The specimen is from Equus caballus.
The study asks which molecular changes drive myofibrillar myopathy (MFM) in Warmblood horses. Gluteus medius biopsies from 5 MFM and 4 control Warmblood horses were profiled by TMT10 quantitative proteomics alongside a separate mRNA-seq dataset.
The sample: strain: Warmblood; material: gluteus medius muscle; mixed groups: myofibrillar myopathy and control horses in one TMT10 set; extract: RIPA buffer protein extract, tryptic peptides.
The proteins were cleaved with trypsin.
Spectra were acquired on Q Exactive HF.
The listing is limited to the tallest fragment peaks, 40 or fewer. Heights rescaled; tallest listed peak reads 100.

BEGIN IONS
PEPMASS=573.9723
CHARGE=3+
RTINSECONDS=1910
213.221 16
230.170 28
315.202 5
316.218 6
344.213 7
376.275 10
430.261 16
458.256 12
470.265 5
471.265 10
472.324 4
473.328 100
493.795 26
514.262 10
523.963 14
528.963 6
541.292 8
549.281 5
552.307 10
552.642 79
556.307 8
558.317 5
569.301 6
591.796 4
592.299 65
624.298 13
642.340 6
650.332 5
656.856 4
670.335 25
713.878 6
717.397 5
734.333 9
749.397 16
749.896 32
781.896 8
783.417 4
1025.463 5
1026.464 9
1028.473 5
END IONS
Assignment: (tmt)-NNM(ox)EIREDPK(tmt) (0.99)
Modified residues: a TMT 6/10/11-plex tag on the N-terminus, oxidation on M3 and a TMT 6/10/11-plex tag on K10
Chemical formula: C66[13C]8H124N18[15N]2O24S
Error: -4.4 ppm
Share of listed intensity explained: 59%
Bonds covered: 7 of 9
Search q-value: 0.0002
Protein match: Myosin-binding protein C, fast-type (MYBPC2, A0A3Q2KR66)
Protein's organism: Equus caballus
Fragment matches: 473.328 [y2]; 552.642 [p-64^3]; 230.170 [cleaved tag]; 493.795 [y6^2]; 670.335 [b4-64]; 430.261 [a2]; 624.298 [b8^2]; 458.256 [b2]; 514.262 [int IRED]; 376.275 [y1]; 734.333 [b4]; 541.292 [b3-64]; 344.213 [b1]; 316.218 [a1]; 717.397 [y4]; 558.317 [y7^2]; 783.417 [b5-64]